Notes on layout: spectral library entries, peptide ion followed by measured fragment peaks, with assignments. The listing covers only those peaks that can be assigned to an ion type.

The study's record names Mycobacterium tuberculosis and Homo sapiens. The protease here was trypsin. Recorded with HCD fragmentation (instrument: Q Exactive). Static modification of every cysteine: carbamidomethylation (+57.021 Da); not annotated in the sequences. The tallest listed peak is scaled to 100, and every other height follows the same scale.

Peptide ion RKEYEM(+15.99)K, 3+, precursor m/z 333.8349
101.108|4% <imm(K)>
102.055|27% <imm(E)>
112.087|19% <imm(R-NH3)>
129.102|95% <y1-H2O>
130.086|33% <y1-NH3>
134.592|11% <b2-NH3²⁺>
136.076|100% <imm(Y)>
143.105|8% <b2²⁺>
147.113|34% <y1>
198.621|16% <b3-H2O²⁺>
207.626|16% <b3²⁺>
230.150|30% <y2-CH4SO>
268.176|21% <b2-NH3>
285.203|28% <b2>
289.158|10% <b4²⁺>
294.147|13% <y2>
312.502|51% <precursor-CH4SO³⁺>
353.678|6% <b5²⁺>
359.192|8% <y3-CH4SO>
386.247|13% <a3>
396.237|12% <b3-H2O>
397.217|5% <b3-NH3>
405.179|10% <y3-H2O>
414.245|19% <b3>
522.256|11% <y4-CH4SO>
549.314|7% <a4>
577.308|7% <b4>
586.255|4% <y4>
678.359|5% <a5>
706.351|10% <b5>
Estimated probability: 99%

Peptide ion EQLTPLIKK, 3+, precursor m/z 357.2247
101.071|5% <imm(Q)>
101.108|3% <imm(K)>
102.055|15% <a1>
129.102|100% <y1-H2O>
130.086|19% <y1-NH3>
147.113|30% <y1>
240.097|26% <b2-H2O>
257.197|9% <y2-H2O>
258.108|6% <b2>
258.179|3% <y2-NH3>
275.207|32% <y2>
294.181|3% <internal LTP-H2O>
299.717|40% <y5²⁺>
312.192|4% <internal LTP>
324.228|9% <internal PLI>
350.241|7% <y6²⁺>
353.182|4% <b3-H2O>
370.280|3% <y3-H2O>
388.291|22% <y3>
452.322|5% <internal PLIK>
454.229|5% <b4-H2O>
501.375|22% <y4>
598.428|34% <y5>
699.476|3% <y6>
Estimated probability: 99%

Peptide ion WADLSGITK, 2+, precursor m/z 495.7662
129.102|40% <y1-H2O>
130.086|23% <y1-NH3>
147.113|31% <y1>
159.091|100% <imm(W)>
201.123|18% <y4-NH3²⁺>
230.128|18% <a2>
230.150|13% <y2-H2O>
240.134|6% <internal LSG-H2O>
248.160|36% <y2>
258.144|13% <internal LSG>
343.233|3% <y3-H2O>
359.192|3% <internal SGIT>
361.245|8% <y3>
418.265|13% <y4>
505.302|17% <y5>
618.383|18% <y6>
733.410|31% <y7>
804.445|30% <y8>
Estimated probability: 99%

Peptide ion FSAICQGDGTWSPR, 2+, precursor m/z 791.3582
101.071|6% <imm(Q)>
112.087|4% <imm(R-NH3)>
120.081|54% <imm(F)>
133.043|17% <imm(C(cam))>
157.097|4% <internal SP-CO>
157.133|22% <internal AI-CO>
158.092|5% <y1-NH3>
159.076|5% <internal SA>
159.091|8% <imm(W)>
175.119|32% <y1>
185.092|4% <internal SP>
185.128|5% <internal AI>
207.113|14% <a2>
217.097|79% <b2-H2O>
235.107|16% <b2>
255.146|14% <y2-NH3>
272.172|36% <y2>
274.122|7% <internal IC>
288.134|100% <b3-H2O>
289.096|14% <internal CQ>
306.144|38% <b3>
342.176|5% <y3-NH3>
345.157|6% <internal AIC>
346.116|3% <internal CQG>
359.203|28% <y3>
391.233|19% <a4>
419.229|6% <b4>
461.144|4% <internal CQGD>
545.283|16% <y4>
573.245|4% <y10-H2O²⁺>
573.737|6% <y10-NH3²⁺>
582.247|7% <y10²⁺>
646.333|6% <y5>
685.336|3% <y6-H2O>
703.351|64% <y6>
818.378|14% <y7>
857.391|3% <y8-H2O>
875.399|67% <y8>
985.446|5% <y9-H2O>
986.427|13% <y9-NH3>
1003.459|46% <y9>
1145.475|5% <y10-H2O>
1146.463|11% <y10-NH3>
1163.489|96% <y10>
1276.574|14% <y11>
1347.604|7% <y12>
Estimated probability: 99%